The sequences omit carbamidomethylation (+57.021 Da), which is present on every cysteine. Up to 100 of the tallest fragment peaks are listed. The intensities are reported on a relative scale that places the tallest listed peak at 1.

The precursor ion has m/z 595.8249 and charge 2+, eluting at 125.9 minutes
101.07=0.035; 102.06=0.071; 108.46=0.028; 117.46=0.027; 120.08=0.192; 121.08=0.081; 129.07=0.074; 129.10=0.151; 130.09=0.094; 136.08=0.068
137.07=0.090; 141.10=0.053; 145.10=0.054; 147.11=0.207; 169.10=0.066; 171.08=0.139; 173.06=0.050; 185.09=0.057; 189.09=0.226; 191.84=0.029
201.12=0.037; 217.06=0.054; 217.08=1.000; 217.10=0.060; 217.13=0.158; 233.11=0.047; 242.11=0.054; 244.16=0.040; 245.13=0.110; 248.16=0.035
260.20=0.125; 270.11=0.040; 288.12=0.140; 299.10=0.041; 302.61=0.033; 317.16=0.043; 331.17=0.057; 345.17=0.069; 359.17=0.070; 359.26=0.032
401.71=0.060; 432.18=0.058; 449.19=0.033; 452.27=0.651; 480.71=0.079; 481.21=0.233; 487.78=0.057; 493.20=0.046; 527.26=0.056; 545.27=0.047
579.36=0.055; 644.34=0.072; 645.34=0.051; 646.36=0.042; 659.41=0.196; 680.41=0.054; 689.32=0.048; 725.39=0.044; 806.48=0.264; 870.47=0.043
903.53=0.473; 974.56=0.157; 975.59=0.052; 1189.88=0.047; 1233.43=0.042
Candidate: TDAPFNSVVLK - firm
Mods: none | Formula: C54H87N13O17 | Intensity explained: 65% | Measured neutral mass: 1189.635 Da | Stretches of unproven order: T1-D2, N6-V8
Peaks accounted for: 120.08 = Imm-F | 129.10 = y1-H2O | 130.09 = y1-NH3 | 141.10 = internal AP-CO | 147.11 = y1 | 169.10 = internal AP | 189.09 = a2 | 217.08 = b2 | 217.13 = internal PF-CO | 245.13 = internal PF | 260.20 = y2 | 270.11 = b3-H2O | 288.12 = b3 | 359.17 = internal PFN | 359.26 = y3 | 452.27 = y8++ | 487.78 = y9++ | 545.27 = internal PFNSV | 644.34 = internal PFNSVV | 659.41 = y6 | 806.48 = y7 | 903.53 = y8 | 974.56 = y9

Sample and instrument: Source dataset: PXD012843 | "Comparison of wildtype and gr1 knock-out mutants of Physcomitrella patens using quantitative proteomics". The sample was sourced from Physcomitrium patens. Experimental condition: material: protonema; treatment: high light; time: 1 h; mixed genotypes: wild type background (plastid roGFP2 sensor line) and gr1 knockout. Proteins were proteolysed with trypsin. MS2 spectra: HCD, acquired on Q Exactive.